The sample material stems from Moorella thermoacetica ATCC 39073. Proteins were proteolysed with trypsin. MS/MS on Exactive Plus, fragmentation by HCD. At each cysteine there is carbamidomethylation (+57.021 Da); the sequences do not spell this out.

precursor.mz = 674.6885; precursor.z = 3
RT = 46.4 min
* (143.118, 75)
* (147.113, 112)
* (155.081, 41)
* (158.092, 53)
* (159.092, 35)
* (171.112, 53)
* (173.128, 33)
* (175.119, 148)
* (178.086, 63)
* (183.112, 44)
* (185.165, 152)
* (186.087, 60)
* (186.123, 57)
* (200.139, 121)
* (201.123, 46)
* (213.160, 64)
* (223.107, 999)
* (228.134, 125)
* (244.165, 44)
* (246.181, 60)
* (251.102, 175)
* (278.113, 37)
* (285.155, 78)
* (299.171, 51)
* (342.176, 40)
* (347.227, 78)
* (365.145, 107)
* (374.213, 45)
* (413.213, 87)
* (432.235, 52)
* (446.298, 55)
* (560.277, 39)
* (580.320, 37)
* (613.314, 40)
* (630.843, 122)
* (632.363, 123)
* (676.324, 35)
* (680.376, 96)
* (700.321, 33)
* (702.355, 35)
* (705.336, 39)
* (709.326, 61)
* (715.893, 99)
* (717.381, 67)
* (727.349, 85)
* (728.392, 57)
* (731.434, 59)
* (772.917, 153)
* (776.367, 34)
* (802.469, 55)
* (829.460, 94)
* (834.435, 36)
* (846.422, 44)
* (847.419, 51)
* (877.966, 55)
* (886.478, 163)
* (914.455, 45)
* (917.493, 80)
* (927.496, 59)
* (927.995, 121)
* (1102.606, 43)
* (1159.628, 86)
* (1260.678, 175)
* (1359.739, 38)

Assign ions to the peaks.
147.113 (y1 +K), 246.181 (y2 +V), 347.227 (y3 +T), 446.298 (y4 +V), 632.363 (y6 +GE), 731.434 (y7 +V), 802.469 (y8 +A), 917.493 (y9 +D), 1102.606 (y11 +GK), 1159.628 (y12 +G), 580.320 (y12++), 1260.678 (y13 +T), 630.843 (y13++), 1359.739 (y14 +V), 680.376 (y14++), 715.893 (y15++ +A), 772.917 (y16++ +N), 829.460 (y17++ +L), 886.478 (y18++ +N), 251.102 (b2 +SY), 365.145 (b3 +N), 877.966 (y18-NH3++), 223.107 (a2), 143.118 (int AV-CO), 158.092 (int NA-CO), 171.112 (int AV), 173.128 (int VT-CO), 183.112 (int VT-H2O), 186.087 (int NA), 186.123 (int GK), 200.139 (int NL-CO), 201.123 (int VT), 228.134 (int NL), 278.113 (int YN), 285.155 (int NAV), 299.171 (int LNA), 342.176 (int NLN), 413.213 (int NLNA)

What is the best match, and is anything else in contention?
SYNLNAVTGGKDAVGEVTVK (prob. 99%)